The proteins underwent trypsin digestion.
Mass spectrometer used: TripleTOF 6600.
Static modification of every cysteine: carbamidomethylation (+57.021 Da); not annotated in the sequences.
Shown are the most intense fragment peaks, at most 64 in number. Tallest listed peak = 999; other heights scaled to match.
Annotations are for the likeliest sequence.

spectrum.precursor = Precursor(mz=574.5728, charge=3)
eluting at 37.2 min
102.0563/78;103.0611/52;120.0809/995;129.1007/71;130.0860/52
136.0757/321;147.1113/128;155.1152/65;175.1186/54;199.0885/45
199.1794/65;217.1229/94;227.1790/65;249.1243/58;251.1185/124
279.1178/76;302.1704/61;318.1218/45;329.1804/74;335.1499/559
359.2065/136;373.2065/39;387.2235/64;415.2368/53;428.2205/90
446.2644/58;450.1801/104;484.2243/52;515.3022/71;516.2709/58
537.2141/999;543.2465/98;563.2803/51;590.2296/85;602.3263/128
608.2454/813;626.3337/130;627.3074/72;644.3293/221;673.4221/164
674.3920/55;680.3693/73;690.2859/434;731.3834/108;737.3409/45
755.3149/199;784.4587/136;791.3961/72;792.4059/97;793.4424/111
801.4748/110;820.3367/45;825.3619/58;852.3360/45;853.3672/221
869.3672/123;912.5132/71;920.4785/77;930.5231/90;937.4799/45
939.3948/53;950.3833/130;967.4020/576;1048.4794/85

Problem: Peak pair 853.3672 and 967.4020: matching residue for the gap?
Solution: The residue mass of asparagine (N) is 114.0429, which matches the gap of 114.0348.

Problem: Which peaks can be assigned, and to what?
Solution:
175.12  y1
335.15  y2
450.18  y3
537.21  y4
608.25  y5
755.31  y6
869.37  y7
415.24  b4
690.29  b6
853.37  b7
967.40  b8
318.12  y2-NH3
590.23  y5-H2O
852.34  y7-NH3
950.38  b8-NH3
825.36  a7
120.08  immonium F
136.08  immonium Y

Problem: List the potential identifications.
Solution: FPGLCDYNFASDCR, 99%

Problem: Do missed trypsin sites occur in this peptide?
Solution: The peptide contains none.

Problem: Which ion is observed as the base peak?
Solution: Peak at m/z 537.2141, assigned y4: the last 4 residues (SDCR), charge 1+.

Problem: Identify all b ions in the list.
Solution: b4, b6, b7 and b8.